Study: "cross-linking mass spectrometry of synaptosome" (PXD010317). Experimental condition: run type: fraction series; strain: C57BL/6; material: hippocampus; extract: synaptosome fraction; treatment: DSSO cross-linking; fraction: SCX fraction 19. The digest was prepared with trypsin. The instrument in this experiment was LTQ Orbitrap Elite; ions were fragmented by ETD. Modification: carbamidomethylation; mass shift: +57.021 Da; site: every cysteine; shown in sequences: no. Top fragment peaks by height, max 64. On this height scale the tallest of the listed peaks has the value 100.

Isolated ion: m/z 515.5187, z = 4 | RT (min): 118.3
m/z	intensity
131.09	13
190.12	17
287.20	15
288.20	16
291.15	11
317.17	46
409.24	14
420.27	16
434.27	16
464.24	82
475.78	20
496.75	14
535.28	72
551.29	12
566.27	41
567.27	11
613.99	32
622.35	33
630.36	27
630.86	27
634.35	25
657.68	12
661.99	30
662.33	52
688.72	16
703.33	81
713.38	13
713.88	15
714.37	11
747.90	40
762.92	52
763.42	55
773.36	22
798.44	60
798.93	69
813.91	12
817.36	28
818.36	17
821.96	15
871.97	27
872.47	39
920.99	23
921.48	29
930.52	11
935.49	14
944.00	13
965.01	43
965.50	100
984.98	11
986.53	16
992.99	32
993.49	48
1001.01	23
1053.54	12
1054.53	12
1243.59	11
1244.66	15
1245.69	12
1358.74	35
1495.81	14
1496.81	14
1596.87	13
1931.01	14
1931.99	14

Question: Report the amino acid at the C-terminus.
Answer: K, lysine.

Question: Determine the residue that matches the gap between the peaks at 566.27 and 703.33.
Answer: The residue mass of histidine (H) is 137.06, which matches the gap of 137.06.

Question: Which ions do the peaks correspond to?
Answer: 131.09 -> z1+ | 287.20 -> z2+ | 434.27 -> z3+ | 409.24 -> z7++ | 622.35 -> z11++ | 747.90 -> z13++ | 291.15 -> c2+ | 566.27 -> c4+ | 703.33 -> c5+ | 817.36 -> c6+ | 1243.59 -> c10+ | 714.37 -> c12++ | 813.91 -> c14++ | 965.50 -> c16++ | 288.20 -> z2+H+ | 1358.74 -> z12+H+ | 1495.81 -> z13+H+ | 1496.81 -> z13+H+ isotope

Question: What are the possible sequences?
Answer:
1) LCFQHNTPLDAIAQFRK - very strong, 99%

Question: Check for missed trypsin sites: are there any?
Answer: Yes, 1; the enzyme did not cut after R16.

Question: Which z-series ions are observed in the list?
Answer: z1, z2, z3, z7, z11 and z13.

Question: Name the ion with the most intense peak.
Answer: The ion observed at m/z 965.50 is c16++. It represents the first 16 residues (LCFQHNTPLDAIAQFR), charge 2+.